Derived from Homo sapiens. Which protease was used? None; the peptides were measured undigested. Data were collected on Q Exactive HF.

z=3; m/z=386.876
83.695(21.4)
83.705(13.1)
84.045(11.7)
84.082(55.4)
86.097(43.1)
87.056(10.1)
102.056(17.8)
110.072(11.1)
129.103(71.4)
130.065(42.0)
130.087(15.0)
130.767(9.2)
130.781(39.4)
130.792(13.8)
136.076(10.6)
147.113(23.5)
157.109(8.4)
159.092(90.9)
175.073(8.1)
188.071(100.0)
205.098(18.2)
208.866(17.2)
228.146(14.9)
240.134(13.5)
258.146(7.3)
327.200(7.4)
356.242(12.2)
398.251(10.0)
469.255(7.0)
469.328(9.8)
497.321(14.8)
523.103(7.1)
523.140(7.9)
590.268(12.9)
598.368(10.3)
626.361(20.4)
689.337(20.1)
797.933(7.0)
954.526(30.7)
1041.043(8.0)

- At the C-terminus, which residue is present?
  Tryptophan [W].

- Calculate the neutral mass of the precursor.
  The neutral mass is 1157.606 Da, from (m/z − 1.00728) × 3.

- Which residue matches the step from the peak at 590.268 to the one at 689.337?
  Observed 99.069, residue mass 99.068, matched to valine (V).

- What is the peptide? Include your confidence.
  RAKNVRNDW, confident

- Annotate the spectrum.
  immonium K-NH3 (84.082), immonium N (87.056), immonium W (159.092), y(1)+ (205.098), b(2)+ (228.146), b(3)+ (356.242), b(8)-NH3++ (469.255), y(4)+ (590.268), y(5)+ (689.337), b(8)+ (954.526)